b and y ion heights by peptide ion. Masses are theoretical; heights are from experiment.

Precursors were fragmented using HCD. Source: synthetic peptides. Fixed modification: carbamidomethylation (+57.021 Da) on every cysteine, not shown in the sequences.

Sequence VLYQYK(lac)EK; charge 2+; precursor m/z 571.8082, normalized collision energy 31
147.113, 144 (y1)
213.160, 448 (b2)
276.155, 61 (y2)
376.223, 40 (b3)
384.200, 20 (y5 2+)
465.732, 48 (y6 2+)
476.271, 163 (y3)
498.755, 3 (b7 2+)
639.335, 521 (y4)
667.345, 1 (b5)
767.393, 285 (y5)
930.457, 999 (y6)
1043.541, 144 (y7)

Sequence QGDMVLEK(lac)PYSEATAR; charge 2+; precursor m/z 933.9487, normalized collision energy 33
175.119, 238 (y1)
246.156, 57 (y2)
347.204, 55 (y3)
418.241, 110 (y4)
547.283, 43 (y5)
634.315, 100 (y6)
797.379, 43 (y7)
894.432, 999 (y8)
1094.548, 294 (y9)
1223.590, 301 (y10)
1336.674, 150 (y11)

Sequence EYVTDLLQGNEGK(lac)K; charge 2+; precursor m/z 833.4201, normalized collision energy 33
147.113, 391 (y1)
293.113, 735 (b2)
347.229, 201 (y2)
392.182, 92 (b3)
404.250, 303 (y3)
533.293, 144 (y4)
647.336, 124 (y5)
704.357, 671 (y6)
721.340, 51 (b6)
832.416, 338 (y7)
834.424, 999 (b7)
945.500, 609 (y8)
1058.584, 259 (y9)
1173.611, 259 (y10)
1274.659, 471 (y11)
1373.727, 102 (y12)